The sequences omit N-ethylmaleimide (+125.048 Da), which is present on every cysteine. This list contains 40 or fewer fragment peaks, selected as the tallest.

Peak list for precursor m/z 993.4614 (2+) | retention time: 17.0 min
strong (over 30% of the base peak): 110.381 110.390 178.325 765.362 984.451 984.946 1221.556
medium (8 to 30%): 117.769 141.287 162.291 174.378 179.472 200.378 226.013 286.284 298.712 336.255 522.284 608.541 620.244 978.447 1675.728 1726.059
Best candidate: GPRPNQDGANGSAPSNGYAR 0.60
Neutral mass: 1984.908 Da
Explained peaks: 1221.556 = y13 | 765.362 = b7 | 984.946 = parent-NH3^2 | 984.451 = parent-H2O^2 | 1675.728 = y17 | 522.284 = b5

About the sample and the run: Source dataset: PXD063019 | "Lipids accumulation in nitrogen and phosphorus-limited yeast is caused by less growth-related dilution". Species listed for the study: Yarrowia lipolytica and Rhodotorula toruloides. Recorded for this sample: strain: IFO0880; material: cells; method: label-free data-dependent acquisition, Orbitrap Fusion Lumos. Protein cleavage by trypsin. Ion dissociation was performed by HCD.